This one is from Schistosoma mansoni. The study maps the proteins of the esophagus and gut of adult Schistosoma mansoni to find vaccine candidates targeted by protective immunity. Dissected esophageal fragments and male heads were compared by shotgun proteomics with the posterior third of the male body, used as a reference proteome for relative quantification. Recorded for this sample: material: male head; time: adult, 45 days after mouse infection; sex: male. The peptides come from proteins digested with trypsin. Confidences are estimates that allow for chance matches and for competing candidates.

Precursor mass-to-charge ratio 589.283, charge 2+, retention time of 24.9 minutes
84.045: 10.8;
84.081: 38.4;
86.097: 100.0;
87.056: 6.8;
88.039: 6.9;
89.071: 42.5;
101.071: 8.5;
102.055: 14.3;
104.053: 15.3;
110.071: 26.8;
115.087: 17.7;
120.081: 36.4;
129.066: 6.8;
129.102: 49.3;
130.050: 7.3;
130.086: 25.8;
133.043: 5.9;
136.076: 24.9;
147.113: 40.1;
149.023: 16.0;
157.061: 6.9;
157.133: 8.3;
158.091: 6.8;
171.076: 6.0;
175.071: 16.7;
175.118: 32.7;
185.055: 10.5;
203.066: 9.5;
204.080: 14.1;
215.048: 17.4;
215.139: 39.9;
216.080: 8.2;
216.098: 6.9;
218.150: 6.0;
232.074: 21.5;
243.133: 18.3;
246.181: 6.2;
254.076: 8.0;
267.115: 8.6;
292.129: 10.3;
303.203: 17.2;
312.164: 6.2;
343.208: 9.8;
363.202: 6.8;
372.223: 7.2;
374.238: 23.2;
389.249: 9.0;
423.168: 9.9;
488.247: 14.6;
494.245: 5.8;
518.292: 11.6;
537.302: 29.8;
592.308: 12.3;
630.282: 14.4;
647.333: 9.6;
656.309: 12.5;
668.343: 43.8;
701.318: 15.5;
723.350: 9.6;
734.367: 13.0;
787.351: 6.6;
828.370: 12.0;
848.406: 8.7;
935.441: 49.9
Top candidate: LESNSEELTR - high
Modifications: none
Chemical formula: C47H80N14O21
Monoisotopic mass: 1176.5622 Da
Explained intensity: 30%
Cleavages seen: 7 of 9
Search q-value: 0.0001
Protein's organism: Schistosoma mansoni
Residues the ladder does not order: L1-E2, L8-T9
Peak assignments:
84.045: 10.8 immonium E-H2O;
84.081: 38.4 n/a;
86.097: 100.0 immonium L/I;
87.056: 6.8 immonium N;
88.039: 6.9 n/a;
89.071: 42.5 n/a;
101.071: 8.5 n/a;
102.055: 14.3 immonium E;
104.053: 15.3 n/a;
110.071: 26.8 n/a;
115.087: 17.7 n/a;
120.081: 36.4 n/a;
129.066: 6.8 n/a;
129.102: 49.3 n/a;
130.050: 7.3 n/a;
130.086: 25.8 n/a;
133.043: 5.9 n/a;
136.076: 24.9 n/a;
147.113: 40.1 n/a;
149.023: 16.0 n/a;
157.061: 6.9 n/a;
157.133: 8.3 n/a;
158.091: 6.8 y1-NH3;
171.076: 6.0 n/a;
175.071: 16.7 n/a;
175.118: 32.7 y1;
185.055: 10.5 n/a;
203.066: 9.5 n/a;
204.080: 14.1 n/a;
215.048: 17.4 n/a;
215.139: 39.9 a2;
216.080: 8.2 n/a;
216.098: 6.9 n/a;
218.150: 6.0 n/a;
232.074: 21.5 n/a;
243.133: 18.3 b2;
246.181: 6.2 n/a;
254.076: 8.0 n/a;
267.115: 8.6 n/a;
292.129: 10.3 n/a;
303.203: 17.2 n/a;
312.164: 6.2 n/a;
343.208: 9.8 n/a;
363.202: 6.8 n/a;
372.223: 7.2 y3-NH3;
374.238: 23.2 n/a;
389.249: 9.0 y3;
423.168: 9.9 n/a;
488.247: 14.6 n/a;
494.245: 5.8 n/a;
518.292: 11.6 y4;
537.302: 29.8 n/a;
592.308: 12.3 n/a;
630.282: 14.4 n/a;
647.333: 9.6 y5;
656.309: 12.5 n/a;
668.343: 43.8 n/a;
701.318: 15.5 n/a;
723.350: 9.6 n/a;
734.367: 13.0 y6;
787.351: 6.6 n/a;
828.370: 12.0 n/a;
848.406: 8.7 y7;
935.441: 49.9 y8